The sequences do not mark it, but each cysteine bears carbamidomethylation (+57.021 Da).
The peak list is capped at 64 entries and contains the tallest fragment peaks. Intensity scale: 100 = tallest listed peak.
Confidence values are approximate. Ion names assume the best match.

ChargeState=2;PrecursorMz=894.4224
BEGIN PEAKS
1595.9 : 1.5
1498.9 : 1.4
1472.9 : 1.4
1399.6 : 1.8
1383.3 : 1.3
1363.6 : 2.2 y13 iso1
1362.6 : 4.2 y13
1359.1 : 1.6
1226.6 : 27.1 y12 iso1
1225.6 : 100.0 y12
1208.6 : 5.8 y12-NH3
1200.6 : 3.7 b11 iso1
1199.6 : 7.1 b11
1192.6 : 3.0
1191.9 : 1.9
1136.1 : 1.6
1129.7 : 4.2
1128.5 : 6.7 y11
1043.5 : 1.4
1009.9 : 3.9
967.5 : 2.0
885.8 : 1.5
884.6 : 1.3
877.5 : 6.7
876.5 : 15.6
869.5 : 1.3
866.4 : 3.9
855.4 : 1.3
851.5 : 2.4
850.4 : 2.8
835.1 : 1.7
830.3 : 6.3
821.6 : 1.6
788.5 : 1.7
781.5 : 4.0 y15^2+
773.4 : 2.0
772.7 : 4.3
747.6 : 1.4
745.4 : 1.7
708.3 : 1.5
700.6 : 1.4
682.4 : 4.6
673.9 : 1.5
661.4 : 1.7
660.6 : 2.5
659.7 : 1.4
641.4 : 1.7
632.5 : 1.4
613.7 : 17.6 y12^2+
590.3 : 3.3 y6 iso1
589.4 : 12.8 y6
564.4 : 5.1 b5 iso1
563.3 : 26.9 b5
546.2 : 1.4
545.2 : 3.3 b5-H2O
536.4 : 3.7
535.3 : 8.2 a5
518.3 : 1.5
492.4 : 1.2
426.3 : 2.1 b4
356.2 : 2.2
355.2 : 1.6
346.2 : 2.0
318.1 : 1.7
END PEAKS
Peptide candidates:
1. PEQAHPPEPTDSANAAR: 90%
Mods: none
Chemical formula: C74H114N24O28
Calculated monoisotopic mass: 1786.8234 Da
Precursor error: +3.8 ppm
Backbone bonds with an ion: 5 of 16
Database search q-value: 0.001
Measured neutral mass: 1786.830 Da
Peptide ends: one end was not made by the enzyme

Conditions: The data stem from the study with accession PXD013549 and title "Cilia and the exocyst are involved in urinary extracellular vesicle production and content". Source species: Canis lupus familiaris. The sample: strain: MDCK; material: extracellular vesicles from conditioned medium; medium: MEM with 5% exosome-depleted FBS; extract: ultracentrifugation pellet, tryptic digest. The proteins underwent trypsin digestion. Mass spectrometer: LTQ Orbitrap Elite. Fragments were measured at unit resolution, so match them within 0.5 m/z.